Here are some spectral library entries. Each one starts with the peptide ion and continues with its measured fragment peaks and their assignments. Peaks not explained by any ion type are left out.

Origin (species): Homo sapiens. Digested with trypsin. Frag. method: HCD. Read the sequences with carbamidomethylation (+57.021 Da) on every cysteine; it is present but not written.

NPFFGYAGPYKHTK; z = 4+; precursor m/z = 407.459
120.082 / 39 imm F
127.087 / 8 int GP-CO
129.103 / 28 y1-H2O
130.087 / 11 y1-NH3
136.076 / 100 imm Y
147.113 / 15 y1
155.082 / 7 int GP
212.104 / 6 b2
239.115 / 10 int HT
248.161 / 12 y2
341.162 / 10 b3-H2O
359.173 / 10 b3
367.210 / 14 y3-H2O
385.222 / 14 y3
387.222 / 9 y6++
415.731 / 14 y7++
451.251 / 15 y8++
513.319 / 9 y4
546.238 / 23 b5-NH3
563.265 / 9 b5
676.382 / 16 y5
726.330 / 7 b6
Estimated probability: 99%

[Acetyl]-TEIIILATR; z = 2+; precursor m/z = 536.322
102.055 / 11 imm E
116.071 / 17 a1
175.119 / 27 y1
185.127 / 12 int LA
199.180 / 16 int II-CO
227.175 / 13 int II
245.113 / 46 a2
255.097 / 26 b2-H2O
273.108 / 92 b2
347.203 / 16 y3
386.191 / 20 b3
460.287 / 35 y4
573.371 / 73 y5
686.455 / 100 y6
799.539 / 60 y7
Estimated probability: 99%

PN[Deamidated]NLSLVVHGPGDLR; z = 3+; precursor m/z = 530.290
110.072 / 47 imm H
175.120 / 12 y1
195.090 / 6 int HG
201.124 / 5 int LS
213.088 / 10 b2
230.078 / 13 int N[Deamidated]N
237.136 / 4 int VH
270.110 / 4 int PGD
271.177 / 5 y2-NH3
288.204 / 100 y2
300.193 / 3 int SLV
327.131 / 19 b3
376.198 / 18 y7++
412.223 / 4 a4
425.732 / 4 y8++
440.217 / 7 b4
488.269 / 4 b9++
516.780 / 4 b10++
527.250 / 4 b5
557.307 / 16 y5
575.325 / 4 y11++
612.339 / 3 a6
614.329 / 43 y6
622.321 / 5 b6-H2O
640.333 / 8 b6
651.331 / 7 b13++
711.409 / 4 a7
739.402 / 11 b7
746.403 / 5 y14++
746.905 / 5 y14++ isotope
751.388 / 24 y7
838.471 / 8 b8
850.457 / 14 y8
949.525 / 7 y9
1149.646 / 3 y11
Estimated probability: 95%

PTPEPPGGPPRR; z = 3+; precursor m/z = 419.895
171.113 / 28 a2
175.119 / 3 y1
199.108 / 28 b2
227.102 / 8 int PE
353.862 / 43 y10+++
368.715 / 3 y7++
387.543 / 4 y11+++
408.730 / 3 y8-NH3++
417.241 / 71 y8++
472.759 / 1 y9-H2O++
481.763 / 3 y9++
530.289 / 100 y10++
580.813 / 10 y11++
581.312 / 12 y11++ isotope
736.422 / 1 y7
Estimated probability: 99%